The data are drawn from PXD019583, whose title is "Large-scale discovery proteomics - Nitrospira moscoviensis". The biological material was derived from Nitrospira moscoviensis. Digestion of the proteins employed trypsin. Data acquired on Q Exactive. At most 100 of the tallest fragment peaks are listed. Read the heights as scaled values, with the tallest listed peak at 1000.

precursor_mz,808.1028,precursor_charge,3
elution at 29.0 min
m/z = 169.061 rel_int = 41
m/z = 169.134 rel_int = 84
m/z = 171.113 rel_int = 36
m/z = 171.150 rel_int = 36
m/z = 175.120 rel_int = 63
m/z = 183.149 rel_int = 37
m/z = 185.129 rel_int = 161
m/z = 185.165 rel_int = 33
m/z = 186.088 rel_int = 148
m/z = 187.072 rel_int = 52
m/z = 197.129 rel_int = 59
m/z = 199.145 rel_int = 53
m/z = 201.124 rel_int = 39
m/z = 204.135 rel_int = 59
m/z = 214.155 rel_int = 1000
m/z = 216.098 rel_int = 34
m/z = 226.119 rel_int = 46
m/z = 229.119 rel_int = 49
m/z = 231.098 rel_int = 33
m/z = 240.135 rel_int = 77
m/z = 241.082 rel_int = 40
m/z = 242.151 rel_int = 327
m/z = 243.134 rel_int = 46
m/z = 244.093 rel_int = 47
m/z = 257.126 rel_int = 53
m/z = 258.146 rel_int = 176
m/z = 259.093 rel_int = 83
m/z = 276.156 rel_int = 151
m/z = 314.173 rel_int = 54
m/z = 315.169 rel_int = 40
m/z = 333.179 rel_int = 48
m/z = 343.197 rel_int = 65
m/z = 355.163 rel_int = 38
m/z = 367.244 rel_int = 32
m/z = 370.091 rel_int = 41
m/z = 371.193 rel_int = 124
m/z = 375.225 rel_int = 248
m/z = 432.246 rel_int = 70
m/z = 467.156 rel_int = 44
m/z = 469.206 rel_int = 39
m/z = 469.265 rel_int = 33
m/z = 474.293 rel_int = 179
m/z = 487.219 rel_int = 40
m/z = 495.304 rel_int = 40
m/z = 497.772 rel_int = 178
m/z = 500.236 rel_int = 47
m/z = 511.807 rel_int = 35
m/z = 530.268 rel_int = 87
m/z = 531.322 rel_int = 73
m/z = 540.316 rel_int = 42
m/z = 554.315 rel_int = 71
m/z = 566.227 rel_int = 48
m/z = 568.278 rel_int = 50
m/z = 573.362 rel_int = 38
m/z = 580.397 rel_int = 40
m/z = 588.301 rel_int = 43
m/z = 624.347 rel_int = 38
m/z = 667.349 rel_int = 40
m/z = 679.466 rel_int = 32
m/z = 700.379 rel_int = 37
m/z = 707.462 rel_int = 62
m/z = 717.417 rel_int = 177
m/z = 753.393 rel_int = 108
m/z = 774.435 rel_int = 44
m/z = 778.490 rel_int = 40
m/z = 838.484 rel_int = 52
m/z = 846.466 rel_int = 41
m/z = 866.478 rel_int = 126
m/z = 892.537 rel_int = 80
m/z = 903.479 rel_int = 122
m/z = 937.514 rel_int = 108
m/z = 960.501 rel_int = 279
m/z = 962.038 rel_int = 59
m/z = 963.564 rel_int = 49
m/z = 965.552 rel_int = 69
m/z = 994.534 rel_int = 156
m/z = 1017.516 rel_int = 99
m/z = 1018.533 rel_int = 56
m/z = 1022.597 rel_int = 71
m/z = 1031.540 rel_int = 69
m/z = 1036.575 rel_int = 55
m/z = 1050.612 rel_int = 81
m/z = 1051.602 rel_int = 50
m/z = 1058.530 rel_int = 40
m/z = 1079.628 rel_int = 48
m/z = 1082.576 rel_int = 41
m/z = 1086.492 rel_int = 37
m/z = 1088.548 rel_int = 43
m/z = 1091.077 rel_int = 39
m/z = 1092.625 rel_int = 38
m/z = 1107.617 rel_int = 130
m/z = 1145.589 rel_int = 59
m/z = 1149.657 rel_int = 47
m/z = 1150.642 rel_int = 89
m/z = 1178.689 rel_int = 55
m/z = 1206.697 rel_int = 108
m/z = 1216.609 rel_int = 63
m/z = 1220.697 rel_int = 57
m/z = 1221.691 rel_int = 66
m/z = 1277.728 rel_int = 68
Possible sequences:
1) [+57.0215]-ALEEPIRQIVANAGGEGSVVVEK: 75%
Neutral mass: 2421.287 Da
Peak annotations: 276.16 y2, 375.23 y3, 474.29 y4, 573.36 y5, 717.42 y7, 846.47 y8, 903.48 y9, 960.50 y10, 1031.54 y11, 1145.59 y12, 1216.61 y13, 962.04 y19^2, 1091.08 y21^2, 242.15 b2, 371.19 b3, 500.24 b4, 866.48 b7, 994.53 b8, 497.77 b8^2, 1107.62 b9, 554.32 b9^2, 1206.70 b10, 1277.73 b11, 258.15 y2-18, 1082.58 y21-17^2, 214.16 a2, 343.20 a3, 838.48 a7, 1079.63 a9, 1178.69 a10, 169.06 GE-18 internal, 171.11 VA internal, 171.15 VV-28 internal, 186.09 AN internal, 187.07 GE internal, 199.15 VV internal, 201.12 VE-28 internal, 229.12 VE internal, 231.10 EE-28 internal, 241.08 EE-18 internal, 243.13 LE internal, 244.09 GGE internal, 257.13 ANA internal, 259.09 EE internal, 367.24 PIR internal, 495.30 PIRQ internal, 707.46 PIRQIV internal